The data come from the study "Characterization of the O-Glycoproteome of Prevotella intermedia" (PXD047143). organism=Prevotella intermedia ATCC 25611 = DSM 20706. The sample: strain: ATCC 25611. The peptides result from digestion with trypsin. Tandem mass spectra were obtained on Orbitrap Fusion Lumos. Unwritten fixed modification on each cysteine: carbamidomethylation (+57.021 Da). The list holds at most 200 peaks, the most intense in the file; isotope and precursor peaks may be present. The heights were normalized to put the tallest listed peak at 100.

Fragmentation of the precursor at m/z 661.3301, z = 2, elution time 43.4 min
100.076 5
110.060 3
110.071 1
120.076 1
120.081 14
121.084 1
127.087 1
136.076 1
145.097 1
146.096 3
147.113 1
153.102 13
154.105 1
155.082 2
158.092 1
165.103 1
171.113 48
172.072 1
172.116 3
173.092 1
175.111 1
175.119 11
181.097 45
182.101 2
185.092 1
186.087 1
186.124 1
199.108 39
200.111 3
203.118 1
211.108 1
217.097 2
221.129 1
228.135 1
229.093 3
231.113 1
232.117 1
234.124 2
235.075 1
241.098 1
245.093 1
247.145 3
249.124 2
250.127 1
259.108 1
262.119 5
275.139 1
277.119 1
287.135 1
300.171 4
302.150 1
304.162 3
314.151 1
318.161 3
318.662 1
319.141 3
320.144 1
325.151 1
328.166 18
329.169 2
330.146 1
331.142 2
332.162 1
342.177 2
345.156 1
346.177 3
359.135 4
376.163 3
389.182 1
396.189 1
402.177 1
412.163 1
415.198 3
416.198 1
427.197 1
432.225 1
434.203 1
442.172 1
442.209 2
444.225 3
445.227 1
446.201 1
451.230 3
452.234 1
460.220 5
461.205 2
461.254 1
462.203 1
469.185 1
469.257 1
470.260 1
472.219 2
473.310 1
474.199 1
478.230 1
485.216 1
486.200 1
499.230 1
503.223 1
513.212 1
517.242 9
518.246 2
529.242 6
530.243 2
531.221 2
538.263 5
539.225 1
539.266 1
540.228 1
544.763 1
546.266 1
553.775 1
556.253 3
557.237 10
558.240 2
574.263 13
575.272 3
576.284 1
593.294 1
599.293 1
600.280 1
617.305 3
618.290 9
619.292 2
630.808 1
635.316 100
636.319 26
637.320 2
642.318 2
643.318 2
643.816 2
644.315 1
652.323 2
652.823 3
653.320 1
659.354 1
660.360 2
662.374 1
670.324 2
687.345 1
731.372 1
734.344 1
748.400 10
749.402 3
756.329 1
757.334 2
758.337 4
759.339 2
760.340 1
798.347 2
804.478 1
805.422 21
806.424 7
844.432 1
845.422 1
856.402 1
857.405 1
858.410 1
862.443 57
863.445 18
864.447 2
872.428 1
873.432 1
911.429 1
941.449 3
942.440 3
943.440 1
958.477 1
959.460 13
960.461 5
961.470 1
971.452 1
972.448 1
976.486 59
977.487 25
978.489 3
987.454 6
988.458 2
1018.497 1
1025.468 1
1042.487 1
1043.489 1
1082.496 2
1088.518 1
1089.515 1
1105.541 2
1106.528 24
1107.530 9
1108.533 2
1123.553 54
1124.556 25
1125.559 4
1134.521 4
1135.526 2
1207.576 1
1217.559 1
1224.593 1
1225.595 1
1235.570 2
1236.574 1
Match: (+26.02)-ATFNGGLPSFER, 0.75
Assignments:
mz,ion
635.316,y5
976.486,y9
862.443,y8
1123.553,y10
171.113,a2
181.097,b2-H2O
199.108,b2
636.319,y5 13C
977.487,y9 13C
1124.556,y10 13C
1106.528,y10-NH3
805.422,y7
863.445,y8 13C
328.166,b3-H2O
120.081,imm(F)
959.460,y9-NH3
574.263,b6
175.119,y1
557.237,b6-NH3
748.400,y6
1107.530,y10-NH3 13C
618.290,y5-NH3
517.242,b5
806.424,y7 13C
538.263,y4
460.220,b4
960.461,y9-NH3 13C
262.119,FN internal
1125.559,y10 13C2
556.253,b6-H2O
978.489,y9 13C2
451.230,y3
749.402,y6 13C
304.162,y2
229.093,NGG internal
652.823,parent-NH3(2+)
319.141,FNG internal
346.177,b3
172.116,a2 13C
376.163,FNGG internal
200.111,b2 13C
617.305,y5-H2O
558.240,b6-NH3 13C
249.124,TF internal
329.169,b3-H2O 13C
234.124,FN-CO internal
182.101,b2-H2O 13C
1108.533,y10-NH3 13C2
619.292,y5-NH3 13C
864.447,y8 13C2
652.323,parent-H2O(2+)
461.205,PSFE internal
442.209,b4-H2O
637.320,y5 13C2
1105.541,y10-H2O
342.177,NGGL internal
670.324,b7-NH3
518.246,b5 13C
277.119,FE internal
231.113,TF-H2O internal
653.320,parent-NH3(2+) 13C
432.225,a4
958.477,y9-H2O
499.230,b5-H2O
172.072,NG internal
1018.497,b10
332.162,PSF internal
546.266,a6
434.203,y3-NH3
659.354,a7
121.084,imm(F) 13C
845.422,y8-NH3
539.266,y4 13C
314.151,PSF-H2O internal
1224.593,y11
687.345,b7
221.129,TF-CO internal
287.135,y2-NH3
961.470,y9-NH3 13C2
731.372,y6-NH3
1225.595,y11 13C
844.432,y8-H2O
320.144,FNG internal 13C
462.203,PSFE internal 13C
228.135,GGL internal
158.092,y1-NH3
259.108,FE-H2O internal
185.092,PS internal
1207.576,y11-NH3
452.234,y3 13C